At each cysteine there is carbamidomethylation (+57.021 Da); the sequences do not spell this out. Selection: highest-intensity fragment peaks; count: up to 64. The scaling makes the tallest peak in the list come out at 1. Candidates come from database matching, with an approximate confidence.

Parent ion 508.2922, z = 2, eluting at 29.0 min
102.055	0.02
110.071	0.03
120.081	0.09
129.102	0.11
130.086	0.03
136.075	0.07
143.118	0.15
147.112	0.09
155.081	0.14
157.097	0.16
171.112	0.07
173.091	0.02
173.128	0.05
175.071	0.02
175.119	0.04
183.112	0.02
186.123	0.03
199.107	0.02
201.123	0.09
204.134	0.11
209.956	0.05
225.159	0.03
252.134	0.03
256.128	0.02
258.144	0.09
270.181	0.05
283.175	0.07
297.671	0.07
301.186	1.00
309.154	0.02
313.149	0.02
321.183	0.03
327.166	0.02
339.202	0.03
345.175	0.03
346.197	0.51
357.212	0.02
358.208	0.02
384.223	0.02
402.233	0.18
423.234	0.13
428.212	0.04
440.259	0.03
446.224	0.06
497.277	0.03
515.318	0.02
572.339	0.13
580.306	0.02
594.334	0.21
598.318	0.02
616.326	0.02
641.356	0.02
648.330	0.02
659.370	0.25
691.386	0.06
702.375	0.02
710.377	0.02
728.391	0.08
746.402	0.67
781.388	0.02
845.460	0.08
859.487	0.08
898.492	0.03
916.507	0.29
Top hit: VGISSGLTPGK (prob. 99%)
Modified residues: none; Elemental formula: C44H78N12O15; Intensity explained: 70%; Bonds covered: 10 of 10; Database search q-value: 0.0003; Neutral mass: 1014.570 Da
Annotation:
m/z 129.102: a2
m/z 130.086: y1-NH3
m/z 143.118: internal GI-CO
m/z 147.112: y1
m/z 155.081: internal PG
m/z 157.097: b2
m/z 171.112: internal GI
m/z 173.128: internal IS-CO
m/z 175.071: internal SS
m/z 183.112: internal IS-H2O
m/z 186.123: y2-H2O
m/z 199.107: internal TP
m/z 201.123: internal IS
m/z 204.134: y2
m/z 256.128: internal TPG
m/z 258.144: internal GIS
m/z 270.181: b3
m/z 283.175: y3-H2O
m/z 301.186: y3
m/z 321.183: y7-H2O²⁺
m/z 339.202: b4-H2O
m/z 345.175: internal GISS
m/z 357.212: b4
m/z 384.223: y4-H2O
m/z 402.233: y4
m/z 515.318: y5
m/z 572.339: y6
m/z 641.356: y7-H2O
m/z 659.370: y7
m/z 728.391: y8-H2O
m/z 746.402: y8
m/z 859.487: y9
m/z 898.492: y10-H2O
m/z 916.507: y10

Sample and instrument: The sample comes from Actinia fragacea. Peptides were generated by digestion with trypsin. Instrument: Q Exactive HF (fragmentation by HCD).